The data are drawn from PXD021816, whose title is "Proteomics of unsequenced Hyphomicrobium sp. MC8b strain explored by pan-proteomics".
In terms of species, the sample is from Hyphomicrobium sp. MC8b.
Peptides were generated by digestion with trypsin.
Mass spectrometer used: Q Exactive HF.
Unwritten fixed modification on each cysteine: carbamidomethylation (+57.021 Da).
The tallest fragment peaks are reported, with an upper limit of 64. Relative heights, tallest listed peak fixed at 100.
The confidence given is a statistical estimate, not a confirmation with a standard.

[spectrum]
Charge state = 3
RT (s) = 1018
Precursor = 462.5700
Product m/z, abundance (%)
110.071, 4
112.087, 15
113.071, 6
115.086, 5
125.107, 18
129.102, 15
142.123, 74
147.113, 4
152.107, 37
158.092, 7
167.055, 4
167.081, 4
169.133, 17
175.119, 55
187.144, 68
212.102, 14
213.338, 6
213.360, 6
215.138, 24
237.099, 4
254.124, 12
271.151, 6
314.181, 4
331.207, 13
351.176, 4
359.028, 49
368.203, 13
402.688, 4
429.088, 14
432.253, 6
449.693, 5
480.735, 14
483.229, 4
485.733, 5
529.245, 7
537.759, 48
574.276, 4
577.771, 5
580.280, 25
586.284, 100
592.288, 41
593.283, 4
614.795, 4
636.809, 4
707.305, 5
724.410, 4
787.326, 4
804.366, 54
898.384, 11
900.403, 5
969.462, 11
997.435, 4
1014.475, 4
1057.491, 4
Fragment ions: {"y1 +R": 175.119, "y3 +GV": 331.207, "y4 +T": 432.253, "y5 +C": 592.288, "y6 +D": 707.305, "y7 +P": 804.366, "y7 2+": 402.688, "y8 2+ +R": 480.735, "y9 2+ +N": 537.759, "y10 2+ +P": 586.284, "y11 2+ +T": 636.809, "b2 +LT": 215.138, "y1-NH3": 158.092, "y3-NH3": 314.181, "y5-H2O": 574.276, "y7-NH3": 787.326, "y9-NH3": 1057.491, "y9-NH3 2+": 529.245, "y10-NH3 2+": 577.771, "a2": 187.144, "int PN": 212.102, "int NR": 271.151, "int PNR": 368.203, "int NRPD": 483.229, "int PNRPD": 580.280, "R-NH3 immonium": 112.087}
First choice: LTPNRPDCTGVR [99%]
Mods: only the fixed ones
Chemical formula: C56H96N20O19S
Mass error: +0.0 ppm
Matched intensity: 62%
Precursor neutral mass: 1384.688 Da
Order not fixed by the main ion series: G10-V11